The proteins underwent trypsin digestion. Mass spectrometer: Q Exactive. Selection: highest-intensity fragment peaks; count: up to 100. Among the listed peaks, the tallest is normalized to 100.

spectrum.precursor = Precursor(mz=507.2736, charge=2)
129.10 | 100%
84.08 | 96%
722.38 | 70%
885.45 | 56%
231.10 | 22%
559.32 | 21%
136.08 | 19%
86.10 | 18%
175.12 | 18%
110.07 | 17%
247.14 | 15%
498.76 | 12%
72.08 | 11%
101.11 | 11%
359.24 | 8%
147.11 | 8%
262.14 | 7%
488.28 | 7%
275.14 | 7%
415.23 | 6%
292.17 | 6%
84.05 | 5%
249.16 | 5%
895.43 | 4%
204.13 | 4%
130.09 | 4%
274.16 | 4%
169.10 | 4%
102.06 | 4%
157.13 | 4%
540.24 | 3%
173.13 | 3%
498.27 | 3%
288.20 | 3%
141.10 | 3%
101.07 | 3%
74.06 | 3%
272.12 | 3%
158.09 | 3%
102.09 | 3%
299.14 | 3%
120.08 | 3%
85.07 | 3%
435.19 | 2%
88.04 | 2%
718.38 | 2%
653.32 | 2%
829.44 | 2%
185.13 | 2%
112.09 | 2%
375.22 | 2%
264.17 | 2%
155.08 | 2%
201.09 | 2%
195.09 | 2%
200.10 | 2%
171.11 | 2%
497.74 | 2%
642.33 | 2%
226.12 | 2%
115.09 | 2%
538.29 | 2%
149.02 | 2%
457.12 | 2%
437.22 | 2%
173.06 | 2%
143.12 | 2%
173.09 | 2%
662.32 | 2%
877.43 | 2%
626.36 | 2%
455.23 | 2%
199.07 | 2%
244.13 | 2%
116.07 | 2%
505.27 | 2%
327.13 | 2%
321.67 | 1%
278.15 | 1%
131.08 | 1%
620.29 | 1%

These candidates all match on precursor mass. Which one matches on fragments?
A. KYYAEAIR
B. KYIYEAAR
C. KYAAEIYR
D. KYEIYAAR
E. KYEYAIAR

A fits best. Counting the matched b and y ions gives 9 for A, 4 for B, 4 for C, 4 for D and 5 for E.

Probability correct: 99%
Interpreted peaks:
Imm-K-NH3 84.08
y6 722.38
y7 885.45
y5 559.32
Imm-Y 136.08
Imm-L/I 86.10
y1 175.12
prec-NH3^2+ 498.76
a1 101.11
y3 359.24
y4 488.28
b2-NH3 275.14
b2 292.17
Imm-E-H2O 84.05
b2-H2O 274.16
Imm-E 102.06
prec-H2O^2+ 498.27
y2 288.20
internal-AEA 272.12
y1-NH3 158.09
internal-YAEA 435.19
Imm-R-NH3 112.09
a2 264.17
b3-H2O 437.22
b3 455.23